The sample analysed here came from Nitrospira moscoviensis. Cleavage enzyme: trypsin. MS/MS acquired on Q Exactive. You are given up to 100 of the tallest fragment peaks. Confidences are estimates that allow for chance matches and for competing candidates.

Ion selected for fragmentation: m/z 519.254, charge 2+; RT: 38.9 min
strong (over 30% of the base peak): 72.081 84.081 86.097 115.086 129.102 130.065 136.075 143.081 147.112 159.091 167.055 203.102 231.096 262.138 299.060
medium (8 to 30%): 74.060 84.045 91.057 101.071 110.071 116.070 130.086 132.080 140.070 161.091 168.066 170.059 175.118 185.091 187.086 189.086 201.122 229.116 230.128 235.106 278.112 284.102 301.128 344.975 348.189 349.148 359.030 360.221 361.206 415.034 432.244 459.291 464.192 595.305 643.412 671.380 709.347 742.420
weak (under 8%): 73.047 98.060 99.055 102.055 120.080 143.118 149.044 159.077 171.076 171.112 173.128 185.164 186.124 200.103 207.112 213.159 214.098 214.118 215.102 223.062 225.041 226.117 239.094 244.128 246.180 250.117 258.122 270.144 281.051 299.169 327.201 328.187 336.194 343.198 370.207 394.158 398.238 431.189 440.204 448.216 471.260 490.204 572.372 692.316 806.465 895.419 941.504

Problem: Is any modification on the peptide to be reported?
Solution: None.

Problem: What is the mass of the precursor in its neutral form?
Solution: A neutral mass of 1036.493 Da follows from (m/z − 1.00728) × 2.

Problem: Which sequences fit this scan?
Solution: AAWNYAVDK
Probability: 0.99

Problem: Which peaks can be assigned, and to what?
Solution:
72.081	imm V
84.081	imm K-NH3
115.086	a2
129.102	y1-H2O
130.086	y1-NH3
136.075	imm Y
143.081	b2
147.112	y1
159.091	imm W
244.128	y2-H2O
262.138	y2
343.198	y3-H2O
349.148	int. NYA
361.206	y3
432.244	y4
448.216	y7++
464.192	int. WNY
595.305	y5
692.316	y6-NH3
709.347	y6
895.419	y7
Another precursor seems to contribute: TEYAIVNVK, charge 2, m/z 518.79; its peaks: b2 231.096, y2 246.180, y3 360.221, b3 394.158, y4 459.291, y5 572.372, y6 643.412